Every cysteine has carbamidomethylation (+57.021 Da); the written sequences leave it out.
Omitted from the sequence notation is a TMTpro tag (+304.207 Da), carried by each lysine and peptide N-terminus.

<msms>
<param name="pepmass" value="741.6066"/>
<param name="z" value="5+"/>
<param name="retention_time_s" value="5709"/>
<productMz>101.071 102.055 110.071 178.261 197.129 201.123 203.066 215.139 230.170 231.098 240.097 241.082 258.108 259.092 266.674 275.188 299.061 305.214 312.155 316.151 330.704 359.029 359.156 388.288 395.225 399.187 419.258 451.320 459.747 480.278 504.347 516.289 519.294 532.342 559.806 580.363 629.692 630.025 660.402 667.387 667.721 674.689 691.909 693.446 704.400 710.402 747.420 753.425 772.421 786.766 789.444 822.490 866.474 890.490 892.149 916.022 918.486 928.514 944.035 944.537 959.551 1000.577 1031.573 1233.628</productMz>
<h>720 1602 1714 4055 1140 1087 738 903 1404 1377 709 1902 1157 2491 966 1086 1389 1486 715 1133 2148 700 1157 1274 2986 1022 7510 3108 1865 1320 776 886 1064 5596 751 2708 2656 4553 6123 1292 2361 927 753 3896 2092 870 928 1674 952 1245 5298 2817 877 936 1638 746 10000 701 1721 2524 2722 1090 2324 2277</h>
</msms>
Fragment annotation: 451.320 (y1); 580.363 (y2); 693.446 (y3); 822.490 (y4); 959.551 (y5); 480.278 (y5++); 944.035 (y12++); 629.692 (y12+++); 1000.577 (y13++); 667.387 (y13+++); 786.766 (y16+++); 419.258 (b1); 532.342 (b2); 660.402 (b3); 789.444 (b4); 918.486 (b5); 1031.573 (b6); 1233.628 (b8); 772.421 (b4-NH3); 504.347 (a2); 890.490 (a5); 197.129 (internal LT-H2O); 201.123 (internal IS); 203.066 (internal SD); 215.139 (internal LT); 231.098 (internal TE); 240.097 (internal QE-H2O); 241.082 (internal EE-H2O); 258.108 (internal QE); 259.092 (internal EE); 316.151 (internal ISD); 359.156 (internal TEQ); 101.071 (immonium Q); 102.055 (immonium E); 110.071 (immonium H); 305.214 (cleaved tag); 630.025 (y12+++ isotope); 667.721 (y13+++ isotope); 944.537 (y12++ isotope)
Sequence: NLQEEISDLTEQLGE[-18.0106]GGKNVHELEK (prob. 80%)
Measured neutral mass: 3702.997 Da

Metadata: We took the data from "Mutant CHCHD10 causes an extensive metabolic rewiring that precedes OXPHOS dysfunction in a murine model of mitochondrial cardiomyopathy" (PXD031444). The sample is from Mus musculus. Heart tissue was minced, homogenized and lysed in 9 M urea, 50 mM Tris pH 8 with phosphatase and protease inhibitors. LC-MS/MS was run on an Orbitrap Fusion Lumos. Experimental condition: material: heart. The digesting enzyme was trypsin. The instrument in this experiment was Orbitrap Fusion Lumos; ions were fragmented by HCD.